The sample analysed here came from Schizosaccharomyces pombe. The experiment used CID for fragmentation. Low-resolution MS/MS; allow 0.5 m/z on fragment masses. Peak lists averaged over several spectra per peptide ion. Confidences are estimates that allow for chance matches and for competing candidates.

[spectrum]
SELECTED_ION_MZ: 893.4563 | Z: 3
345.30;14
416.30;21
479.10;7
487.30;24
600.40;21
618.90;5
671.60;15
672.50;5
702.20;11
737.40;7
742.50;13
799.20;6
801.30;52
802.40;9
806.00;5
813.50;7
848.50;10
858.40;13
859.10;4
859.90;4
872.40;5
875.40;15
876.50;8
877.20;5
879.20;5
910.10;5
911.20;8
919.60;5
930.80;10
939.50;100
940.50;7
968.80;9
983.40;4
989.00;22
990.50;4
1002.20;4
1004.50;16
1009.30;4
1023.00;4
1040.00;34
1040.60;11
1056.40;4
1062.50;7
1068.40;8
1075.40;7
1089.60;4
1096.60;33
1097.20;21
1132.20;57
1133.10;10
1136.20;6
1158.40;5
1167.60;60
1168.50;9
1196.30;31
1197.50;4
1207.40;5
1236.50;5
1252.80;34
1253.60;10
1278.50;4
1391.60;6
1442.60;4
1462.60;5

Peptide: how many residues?
Residues: 24.

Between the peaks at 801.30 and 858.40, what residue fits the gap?
The gap equals 57.10 and corresponds to glycine (G), which has a residue mass of 57.02.

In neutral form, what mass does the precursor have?
2677.347 Da [(m/z − 1.00728) × 3].

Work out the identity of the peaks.
345.30 is y_3 +GLR | 416.30 is y_4 +A | 487.30 is y_5 +A | 600.40 is y_6 +L | 671.60 is y_7 +A | 742.50 is y_8 +A | 813.50 is y_9 +A | 1089.60 is y_11 +EM(+15.99) | 1236.50 is y_12 +M(+15.99) | 618.90 is y_12 2+ | 806.00 is y_15 2+ +QFV | 911.20 is y_17 2+ +PI | 939.50 is y_18 2+ +G | 989.00 is y_19 2+ +V | 1062.50 is y_20 2+ +F | 1136.20 is y_21 2+ +F | 702.20 is b_5 | 801.30 is b_6 +V | 858.40 is b_7 +G | 1068.40 is b_9 +PI | 1442.60 is b_12 +QFV | 968.80 is b_16 2+ | 1004.50 is b_17 2+ +A | 1040.00 is b_18 2+ +A | 1096.60 is b_19 2+ +L | 1132.20 is b_20 2+ +A | 1167.60 is b_21 2+ +A | 1196.30 is b_22 2+ +G | 1252.80 is b_23 2+ +L | 930.80 is y_18-H2O 2+ or y_18-NH3 2+ | 672.50 is y_7 13C | 802.40 is b_6 13C

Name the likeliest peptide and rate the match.
  FIM(+15.99)FFVGPIQFVM(+15.99)EM(+15.99)AAALAAGLR 99%

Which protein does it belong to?
Plasma membrane ATPase 1 (pma1, P09627), residues 114 to 137.

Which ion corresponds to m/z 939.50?
mz=939.50; ion=y_18 2+; description=the last 18 residues (GPIQFVMEMAAALAAGLR), charge 2+